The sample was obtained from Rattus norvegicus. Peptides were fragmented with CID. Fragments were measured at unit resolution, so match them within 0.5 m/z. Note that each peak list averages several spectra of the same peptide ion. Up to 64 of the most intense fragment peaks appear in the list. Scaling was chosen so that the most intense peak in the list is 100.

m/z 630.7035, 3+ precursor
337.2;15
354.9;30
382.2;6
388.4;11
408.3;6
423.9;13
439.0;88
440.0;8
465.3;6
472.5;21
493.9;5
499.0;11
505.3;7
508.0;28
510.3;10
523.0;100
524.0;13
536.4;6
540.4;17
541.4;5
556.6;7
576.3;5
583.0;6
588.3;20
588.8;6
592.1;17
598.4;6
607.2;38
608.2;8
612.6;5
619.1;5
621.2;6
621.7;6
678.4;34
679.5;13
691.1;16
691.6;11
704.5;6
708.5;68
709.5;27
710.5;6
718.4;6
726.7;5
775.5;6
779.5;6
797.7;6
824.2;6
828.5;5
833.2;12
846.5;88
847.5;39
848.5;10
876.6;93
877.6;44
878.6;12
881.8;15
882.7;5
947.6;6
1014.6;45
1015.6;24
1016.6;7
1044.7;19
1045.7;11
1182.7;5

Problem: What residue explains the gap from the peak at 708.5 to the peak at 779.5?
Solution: Difference 71.0, in line with alanine (A) (residue mass 71.0).

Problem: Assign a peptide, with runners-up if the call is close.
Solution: KPAAAAPAPAPAPAPAPAKPK
Probability: 0.99
Not ruled out: nothing close

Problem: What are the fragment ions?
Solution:
* 540.4 = y5
* 708.5 = y7
* 354.9 = y7++
* 779.5 = y8
* 876.6 = y9
* 439.0 = y9++
* 947.6 = y10
* 1044.7 = y11
* 523.0 = y11++
* 607.2 = y13++
* 691.1 = y15++
* 797.7 = y18++
* 833.2 = y19++
* 881.8 = y20++
* 588.3 = y20+++
* 510.3 = b6
* 678.4 = b8
* 775.5 = b9
* 388.4 = b9++
* 846.5 = b10
* 423.9 = b10++
* 472.5 = b11++
* 1014.6 = b12
* 508.0 = b12++
* 1182.7 = b14
* 592.1 = b14++
* 828.5 = b10-H2O
* 499.0 = b12-H2O++
* 541.4 = y5 isotope
* 679.5 = b8 isotope
* 709.5 = y7 isotope
* 847.5 = b10 isotope
* 877.6 = y9 isotope
* 1015.6 = b12 isotope
* 1045.7 = y11 isotope